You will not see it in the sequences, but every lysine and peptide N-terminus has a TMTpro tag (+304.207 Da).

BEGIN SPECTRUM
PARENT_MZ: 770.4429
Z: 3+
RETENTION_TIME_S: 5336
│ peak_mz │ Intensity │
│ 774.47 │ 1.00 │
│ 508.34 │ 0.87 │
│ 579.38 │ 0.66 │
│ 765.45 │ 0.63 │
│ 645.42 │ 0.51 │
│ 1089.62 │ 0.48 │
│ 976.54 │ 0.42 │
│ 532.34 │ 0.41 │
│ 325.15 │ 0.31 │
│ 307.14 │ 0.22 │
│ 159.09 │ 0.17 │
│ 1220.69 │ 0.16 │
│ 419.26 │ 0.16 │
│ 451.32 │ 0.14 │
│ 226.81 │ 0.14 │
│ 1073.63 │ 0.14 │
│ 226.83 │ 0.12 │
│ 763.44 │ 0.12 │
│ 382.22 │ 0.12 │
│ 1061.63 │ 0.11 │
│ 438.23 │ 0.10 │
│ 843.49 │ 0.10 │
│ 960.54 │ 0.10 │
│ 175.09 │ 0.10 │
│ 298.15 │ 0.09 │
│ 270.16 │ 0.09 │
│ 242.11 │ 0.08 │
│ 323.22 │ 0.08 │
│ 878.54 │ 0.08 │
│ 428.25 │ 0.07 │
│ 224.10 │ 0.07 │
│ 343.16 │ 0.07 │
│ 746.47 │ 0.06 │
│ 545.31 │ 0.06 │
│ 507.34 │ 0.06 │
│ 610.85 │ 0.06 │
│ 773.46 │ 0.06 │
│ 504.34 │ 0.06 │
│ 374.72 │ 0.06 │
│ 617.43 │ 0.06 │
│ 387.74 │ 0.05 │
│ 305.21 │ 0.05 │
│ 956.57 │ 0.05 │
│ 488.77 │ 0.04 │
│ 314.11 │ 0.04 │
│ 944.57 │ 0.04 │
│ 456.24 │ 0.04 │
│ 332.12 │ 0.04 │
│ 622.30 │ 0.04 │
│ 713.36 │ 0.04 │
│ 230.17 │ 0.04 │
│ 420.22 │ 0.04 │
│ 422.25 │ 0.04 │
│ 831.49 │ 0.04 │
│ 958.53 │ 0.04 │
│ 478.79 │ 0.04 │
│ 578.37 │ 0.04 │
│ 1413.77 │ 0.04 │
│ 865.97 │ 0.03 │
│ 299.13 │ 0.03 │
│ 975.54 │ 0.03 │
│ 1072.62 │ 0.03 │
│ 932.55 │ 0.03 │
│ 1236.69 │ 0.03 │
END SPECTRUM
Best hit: NLIEW(ox)LPGSTIWAGK [0.75]
Observed mass: 2308.307 Da
Matched peaks: 774.47 b(4); 508.34 y(2); 579.38 y(3); 765.45 y(4); 645.42 b(3); 1089.62 b(6); 976.54 b(5); 532.34 b(2); 159.09 imm(W); 1220.69 y(9); 419.26 b(1); 451.32 y(1); 1061.63 a(6); 242.11 PGS internal; 878.54 y(5); 224.10 PGS-H2O internal; 343.16 PGST internal; 746.47 a(4); 610.85 y(9)(2+); 504.34 a(2); 374.72 y(4)-NH3(2+); 617.43 a(3); 305.21 cleaved tag; 314.11 EW(ox)-H2O internal; 456.24 PGSTI internal; 332.12 EW(ox) internal; 958.53 b(5)-H2O; 1413.77 b(10)-H2O

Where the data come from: The enzyme used for digestion was trypsin. Instrument: Orbitrap Fusion Lumos.